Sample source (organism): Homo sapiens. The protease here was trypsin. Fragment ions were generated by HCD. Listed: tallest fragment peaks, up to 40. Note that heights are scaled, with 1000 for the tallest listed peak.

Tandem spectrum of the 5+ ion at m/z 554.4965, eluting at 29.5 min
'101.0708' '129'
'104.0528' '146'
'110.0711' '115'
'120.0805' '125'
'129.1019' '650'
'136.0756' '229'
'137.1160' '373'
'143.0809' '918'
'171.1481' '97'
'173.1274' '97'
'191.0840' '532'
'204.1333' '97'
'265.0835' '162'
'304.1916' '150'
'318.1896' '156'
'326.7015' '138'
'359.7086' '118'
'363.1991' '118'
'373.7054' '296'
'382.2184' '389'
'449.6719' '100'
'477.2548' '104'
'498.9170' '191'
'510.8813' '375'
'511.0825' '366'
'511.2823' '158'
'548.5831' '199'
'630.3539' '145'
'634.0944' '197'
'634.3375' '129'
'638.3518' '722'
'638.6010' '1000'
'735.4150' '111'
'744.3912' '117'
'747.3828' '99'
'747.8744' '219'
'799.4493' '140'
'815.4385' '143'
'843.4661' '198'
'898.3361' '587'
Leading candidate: SMPIRKDDEVQVVRGHYKGQQIGK
Estimated probability: 0.60
Matched peaks: 204.1333 is y2, 630.3539 is y6, 735.4150 is y13++, 799.4493 is y14++, 510.8813 is y22^5, 129.1019 is y1-H2O, 191.0840 is a2, 101.0708 is immonium Q, 104.0528 is immonium M, 110.0711 is immonium H, 136.0756 is immonium Y, 511.0825 is y22^5 isotope, 511.2823 is y22^5 2nd isotope